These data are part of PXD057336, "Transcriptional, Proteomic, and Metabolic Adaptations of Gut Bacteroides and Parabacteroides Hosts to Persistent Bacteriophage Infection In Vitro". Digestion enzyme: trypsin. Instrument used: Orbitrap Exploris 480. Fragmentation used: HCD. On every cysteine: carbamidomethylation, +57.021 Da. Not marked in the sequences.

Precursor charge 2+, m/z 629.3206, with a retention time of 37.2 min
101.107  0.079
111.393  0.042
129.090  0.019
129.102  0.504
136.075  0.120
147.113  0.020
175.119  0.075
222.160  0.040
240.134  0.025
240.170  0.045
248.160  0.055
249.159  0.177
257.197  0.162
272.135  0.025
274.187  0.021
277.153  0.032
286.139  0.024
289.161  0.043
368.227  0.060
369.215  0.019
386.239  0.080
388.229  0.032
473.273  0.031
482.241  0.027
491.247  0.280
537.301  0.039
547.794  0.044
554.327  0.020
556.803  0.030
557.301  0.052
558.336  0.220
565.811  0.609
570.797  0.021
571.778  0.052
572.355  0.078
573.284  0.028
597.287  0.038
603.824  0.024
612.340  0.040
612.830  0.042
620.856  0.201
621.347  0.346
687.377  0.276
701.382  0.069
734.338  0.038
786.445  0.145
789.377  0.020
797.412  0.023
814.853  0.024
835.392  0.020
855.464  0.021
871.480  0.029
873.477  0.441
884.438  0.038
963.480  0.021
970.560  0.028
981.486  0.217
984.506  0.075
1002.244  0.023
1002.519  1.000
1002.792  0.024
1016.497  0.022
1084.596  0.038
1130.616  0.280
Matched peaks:
- y1 +K, 147.113
- y2 +T, 248.160
- y6, 797.412
- y7 +S, 884.438
- y8 +P, 981.486
- y8++, 491.247
- y9++ +L, 547.794
- b2 +YL, 277.153
- y1-H2O, 129.102
- y8-H2O, 963.480
- y8-H2O++, 482.241
- a2, 249.159
- imm(K), 101.107
- imm(Y), 136.075
Possible identities:
1) YLPSKEYETK	very strong
Formula: C58H88N12O19
Calculated monoisotopic mass: 1256.6289 Da
Error: -1.8 ppm
Share of listed intensity explained: 24%
Residues the ladder does not order: K5-E8
Looks chimeric with: KKESVEGLVNR [z=2] - y1 175.119, b2 257.197, y2 289.161, b3 386.239, y3 388.229, b4 473.273, y5 558.336, y6 687.377, b6 701.382, y7 786.445, y8 873.477, b9 970.560, y9 1002.519, b10 1084.596, y10 1130.616